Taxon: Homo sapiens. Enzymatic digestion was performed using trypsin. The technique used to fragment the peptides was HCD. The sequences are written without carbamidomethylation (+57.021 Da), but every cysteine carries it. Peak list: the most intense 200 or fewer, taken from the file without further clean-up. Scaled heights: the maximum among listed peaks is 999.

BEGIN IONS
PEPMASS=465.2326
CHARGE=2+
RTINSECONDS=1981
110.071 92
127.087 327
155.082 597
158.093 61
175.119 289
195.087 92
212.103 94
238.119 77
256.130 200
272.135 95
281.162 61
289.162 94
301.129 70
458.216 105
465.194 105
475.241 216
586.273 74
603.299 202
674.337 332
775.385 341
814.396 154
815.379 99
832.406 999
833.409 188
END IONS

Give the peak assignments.
175.12,y1 +R
289.16,y2 +N
475.24,y3 +W
603.30,y4 +Q
674.34,y5 +A
775.39,y6 +T
832.41,y7 +G
155.08,b2 +PG
256.13,b3 +T
158.09,y1-NH3
272.14,y2-NH3
458.22,y3-NH3
586.27,y4-NH3
814.40,y7-H2O
815.38,y7-NH3
238.12,b3-H2O
127.09,a2
301.13,WN internal
833.41,y7 13C

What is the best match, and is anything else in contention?
PGTAQWNR
Est. probability: 99%

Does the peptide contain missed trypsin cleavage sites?
No, none.

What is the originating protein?
Titin (TTN, Q8WZ42), residues 18772 to 18779.

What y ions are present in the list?
y1, y2, y3, y4, y5, y6 and y7.